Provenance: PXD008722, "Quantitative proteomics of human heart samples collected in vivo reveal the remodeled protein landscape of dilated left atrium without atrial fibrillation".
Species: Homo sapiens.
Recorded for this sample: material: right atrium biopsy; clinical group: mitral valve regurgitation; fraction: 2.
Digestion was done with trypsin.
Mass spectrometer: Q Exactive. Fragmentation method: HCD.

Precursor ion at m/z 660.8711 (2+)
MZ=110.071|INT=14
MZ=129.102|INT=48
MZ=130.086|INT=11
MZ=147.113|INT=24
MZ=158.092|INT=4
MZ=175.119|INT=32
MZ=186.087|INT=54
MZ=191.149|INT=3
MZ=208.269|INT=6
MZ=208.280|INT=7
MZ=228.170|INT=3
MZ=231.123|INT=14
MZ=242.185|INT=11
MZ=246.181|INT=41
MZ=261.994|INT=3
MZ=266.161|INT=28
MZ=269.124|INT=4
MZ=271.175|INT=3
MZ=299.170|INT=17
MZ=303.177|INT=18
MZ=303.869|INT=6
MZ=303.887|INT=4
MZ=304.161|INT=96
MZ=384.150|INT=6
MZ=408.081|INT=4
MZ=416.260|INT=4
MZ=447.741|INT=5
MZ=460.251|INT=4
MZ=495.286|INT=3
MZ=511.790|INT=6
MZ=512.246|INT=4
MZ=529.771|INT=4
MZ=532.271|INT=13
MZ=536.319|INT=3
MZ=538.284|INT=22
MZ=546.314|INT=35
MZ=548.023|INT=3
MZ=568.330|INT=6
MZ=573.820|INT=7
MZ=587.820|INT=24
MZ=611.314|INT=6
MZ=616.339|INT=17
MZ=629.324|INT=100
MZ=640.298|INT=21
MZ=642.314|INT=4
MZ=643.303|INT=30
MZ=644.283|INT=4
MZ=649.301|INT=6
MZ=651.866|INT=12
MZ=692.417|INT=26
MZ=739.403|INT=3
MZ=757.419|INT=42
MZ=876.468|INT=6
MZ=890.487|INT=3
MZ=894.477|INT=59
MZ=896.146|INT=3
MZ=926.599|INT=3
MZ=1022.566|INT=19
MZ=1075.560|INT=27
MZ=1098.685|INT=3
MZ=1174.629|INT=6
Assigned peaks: imm. H at 110.071, y1-H2O at 129.102, y1-NH3 at 130.086, y1 at 147.113, a2 at 158.092, b2 at 186.087, y2-H2O at 228.170, internal-IK at 242.185, y2 at 246.181, internal-KH at 266.161, internal-PGGG at 269.124, a3 at 271.175, b3 at 299.170, internal-PGGGD at 384.150, y9^2 at 447.741, y10^2 at 511.790, b11-NH3^2 at 529.771, y6 at 532.271, b11^2 at 538.284, b5-H2O at 546.314, y11^2 at 568.330, b12^2 at 587.820, y7-H2O at 611.314, y7 at 629.324, precursor-H2O^2 at 651.866, b6 at 692.417, y8-H2O at 739.403, y8 at 757.419, y9-H2O at 876.468, y9 at 894.477, y10 at 1022.566, b11 at 1075.560, b12 at 1174.629
Putative peptide: ANIKHKPGGGDVK
Match confidence: 0.99
PTMs: none; Formula: C57H97N19O17; Calculated mass: 1319.7310 Da; Explained intensity: 69%; Neutral mass: 1319.728 Da; Residues whose order the peaks leave open: A1-N2, G8-D11